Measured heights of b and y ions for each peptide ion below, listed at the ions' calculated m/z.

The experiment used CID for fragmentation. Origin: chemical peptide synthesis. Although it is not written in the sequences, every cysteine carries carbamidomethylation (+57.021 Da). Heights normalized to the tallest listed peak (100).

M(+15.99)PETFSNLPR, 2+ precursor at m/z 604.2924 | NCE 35
175.119		2 y1+
245.095		9 b2+
272.172		21 y2+
293.669		1 y5++
367.203		2 y6++
374.138		9 b3+
385.256		8 y3+
417.727		2 y7++
475.186		8 b4+
482.248		4 y8++
499.299		9 y4+
530.775		15 y9++
586.331		100 y5+
622.254		4 b5+
709.286		4 b6+
733.399		19 y6+
823.329		3 b7+
834.447		31 y7+
936.413		10 b8+
963.489		21 y8+
1033.466		2 b9+
1060.542		10 y9+

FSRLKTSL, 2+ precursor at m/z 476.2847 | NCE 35
219.134		26 y2+
235.108		2 b2+
316.698		4 b5++
320.182		10 y3+
359.235		3 y6++
367.221		35 b6++
391.209		16 b3+
402.751		8 y7++
410.737		76 b7++
448.277		7 y4+
504.293		9 b4+
561.361		6 y5+
632.388		100 b5+
717.462		6 y6+
733.436		23 b6+
804.494		5 y7+
820.468		2 b7+

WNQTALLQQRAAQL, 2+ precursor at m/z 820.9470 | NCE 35
260.160		5 y2+
301.130		3 b2+
331.198		2 y3+
402.235		2 y4+
429.188		10 b3+
464.272		1 y8++
530.236		3 b4+
556.333		4 y10++
558.336		29 y5+
601.273		4 b5+
606.857		2 y11++
620.333		3 b10++
655.852		9 b11++
670.886		16 y12++
686.394		40 y6+
691.370		16 b12++
714.357		21 b6+
727.907		15 y13++
755.400		100 b13++
814.453		33 y7+
827.441		3 b7+
927.537		51 y8+
955.500		9 b8+
1040.621		45 y9+
1083.558		5 b9+
1111.658		37 y10+
1212.706		28 y11+
1239.659		16 b10+
1310.696		9 b11+
1340.765		8 y12+
1381.734		38 b12+
1454.807		2 y13+

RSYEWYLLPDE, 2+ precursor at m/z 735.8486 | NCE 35
263.087		2 y2+
360.140		58 y3+
473.224		16 y4+
499.740		1 b7++
536.246		1 b4+
556.282		3 b8++
586.308		3 y5+
604.809		2 b9++
662.322		1 b10++
722.326		3 b5+
749.372		2 y6+
885.389		5 b6+
998.473		19 b7+
1111.557		100 b8+

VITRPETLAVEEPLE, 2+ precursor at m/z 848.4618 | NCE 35
261.145		4 y2+
358.197		55 y3+
470.309		4 b4+
487.240		11 y4+
540.824		2 b10++
605.346		3 b11++
616.282		12 y5+
669.867		7 b12++
696.404		2 b6+
715.351		16 y6+
718.393		11 b13++
742.386		4 y13++
774.935		23 b14++
786.388		12 y7+
797.452		4 b7+
899.472		2 y8+
910.536		16 b8+
981.573		30 b9+
1000.520		1 y9+
1080.641		68 b10+
1209.684		36 b11+
1226.615		4 y11+
1338.726		100 b12+

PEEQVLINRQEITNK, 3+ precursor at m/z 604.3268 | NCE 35
227.103		12 b2+
261.156		3 y2+
356.145		8 b3+
362.203		4 y3+
444.749		1 y7++
475.287		6 y4+
484.204		6 b4+
501.770		8 y8++
540.296		3 b9++
558.312		11 y9++
583.272		9 b5+
614.854		10 y10++
664.388		19 y11++
668.846		12 b11++
696.356		5 b6+
725.388		5 b12++
728.418		24 y12++
732.389		2 y6+
775.912		5 b13++
792.939		100 y13++
809.440		2 b7+
832.934		4 b14++
857.460		45 y14++
1002.533		1 y8+
1079.584		1 b9+

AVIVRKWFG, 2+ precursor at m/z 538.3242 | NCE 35
171.113		5 b2+
223.108		6 y2+
284.197		6 b3+
334.234		6 b6++
383.265		3 b4+
396.729		6 y6++
409.187		4 y3+
427.274		14 b7++
453.271		49 y7++
500.808		20 b8++
502.806		100 y8++
667.461		21 b6+
693.383		11 y5+
792.452		17 y6+
853.541		12 b7+
905.536		22 y7+

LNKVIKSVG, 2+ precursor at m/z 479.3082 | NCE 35
175.108		7 y2+
228.134		30 b2+
262.140		7 y3+
348.742		2 b6++
356.229		42 b3+
365.745		60 y7++
390.235		53 y4+
392.258		16 b7++
422.766		67 y8++
441.792		70 b8++
455.298		79 b4+
503.319		84 y5+
568.382		60 b5+
602.387		100 y6+
696.477		26 b6+
730.482		72 y7+
783.509		9 b7+
844.525		5 y8+

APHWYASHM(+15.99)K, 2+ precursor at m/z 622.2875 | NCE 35
294.148		2 y2+
306.156		1 b3+
469.713		2 y7++
518.239		2 y4+
538.243		100 y8++
549.235		2 b9++
586.769		4 y9++
589.276		5 y5+
655.299		1 b5+
726.336		1 b6+
752.340		6 y6+
938.419		6 y7+
950.427		2 b8+
1075.478		1 y8+

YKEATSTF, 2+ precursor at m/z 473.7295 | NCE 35
166.086		38 y1+
267.134		13 y2+
292.166		18 b2+
340.666		1 b6++
354.166		10 y3+
391.190		52 b7++
421.208		20 b3+
455.214		100 y4+
492.245		23 b4+
526.251		1 y5+
593.293		23 b5+
655.293		24 y6+
680.325		10 b6+
781.373		48 b7+
783.388		7 y7+

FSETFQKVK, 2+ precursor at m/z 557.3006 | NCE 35
235.108		15 b2+
246.181		11 y2+
325.205		2 y5++
364.150		4 b3+
374.276		14 y3+
375.729		7 y6++
434.714		4 b7++
440.250		28 y7++
465.198		22 b4+
483.766		100 y8++
502.335		22 y4+
612.266		6 b5+
649.403		47 y5+
740.325		9 b6+
750.451		92 y6+
868.420		9 b7+
879.493		57 y7+
966.525		23 y8+
967.488		54 b8+

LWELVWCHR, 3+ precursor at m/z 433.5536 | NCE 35
300.171		20 b2+
312.178		2 y2+
329.648		6 y4++
379.182		3 y5++
472.209		4 y3+
500.245		100 y7++
542.297		2 b4+
593.285		26 y8++
641.366		2 b5+
658.288		7 y4+
757.356		1 y5+

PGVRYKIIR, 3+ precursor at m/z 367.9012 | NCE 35
155.081		2 b2+
175.119		3 y1+
201.147		2 y3++
288.203		8 y2+
346.726		2 y5++
351.208		10 b6++
401.287		11 y3+
407.750		6 b7++
424.777		2 y6++
464.292		3 b8++
474.311		16 y7++
502.822		100 y8++
529.382		2 y4+
701.409		1 b6+